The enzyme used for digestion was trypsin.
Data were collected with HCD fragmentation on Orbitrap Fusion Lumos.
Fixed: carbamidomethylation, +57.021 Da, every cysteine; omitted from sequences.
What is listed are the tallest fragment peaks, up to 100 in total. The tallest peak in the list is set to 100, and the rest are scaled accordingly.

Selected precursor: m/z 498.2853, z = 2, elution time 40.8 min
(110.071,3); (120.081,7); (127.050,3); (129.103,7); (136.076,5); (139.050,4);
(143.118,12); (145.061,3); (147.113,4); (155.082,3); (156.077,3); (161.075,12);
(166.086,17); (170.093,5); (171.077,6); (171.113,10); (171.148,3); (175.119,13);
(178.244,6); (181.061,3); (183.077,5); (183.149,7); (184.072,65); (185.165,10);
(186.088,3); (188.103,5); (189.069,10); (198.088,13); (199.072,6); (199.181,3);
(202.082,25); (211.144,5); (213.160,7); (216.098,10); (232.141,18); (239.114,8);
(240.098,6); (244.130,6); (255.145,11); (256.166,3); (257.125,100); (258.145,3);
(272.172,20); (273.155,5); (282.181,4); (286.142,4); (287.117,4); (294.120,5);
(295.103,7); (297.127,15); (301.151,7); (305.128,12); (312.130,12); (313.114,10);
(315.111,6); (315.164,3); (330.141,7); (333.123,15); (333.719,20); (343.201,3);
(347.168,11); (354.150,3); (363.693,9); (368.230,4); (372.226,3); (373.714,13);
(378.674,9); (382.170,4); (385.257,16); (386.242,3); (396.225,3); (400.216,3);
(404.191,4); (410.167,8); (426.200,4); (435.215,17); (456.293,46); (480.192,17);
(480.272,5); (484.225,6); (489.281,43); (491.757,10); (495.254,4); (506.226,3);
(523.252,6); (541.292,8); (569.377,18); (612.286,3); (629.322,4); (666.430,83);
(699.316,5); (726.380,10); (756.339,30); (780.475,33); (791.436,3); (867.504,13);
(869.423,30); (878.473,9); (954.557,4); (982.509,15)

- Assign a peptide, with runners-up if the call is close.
  QSNPLALPR, probability 0.99

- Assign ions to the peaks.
  175.12 is y1 +R; 272.17 is y2 +P; 385.26 is y3 +L; 456.29 is y4 +A; 569.38 is y5 +L; 666.43 is y6 +P; 333.72 is y6^2+; 780.48 is y7 +N; 867.50 is y8 +S; 216.10 is b2 +QS; 330.14 is b3 +N; 255.15 is y2-17; 368.23 is y3-17; 198.09 is b2-18; 199.07 is b2-17; 312.13 is b3-18; 313.11 is b3-17; 410.17 is b4-17; 523.25 is b5-17; 188.10 is a2; 489.28 is parent-18^2+; 282.18 is internal-PLA; 396.23 is internal-NPLA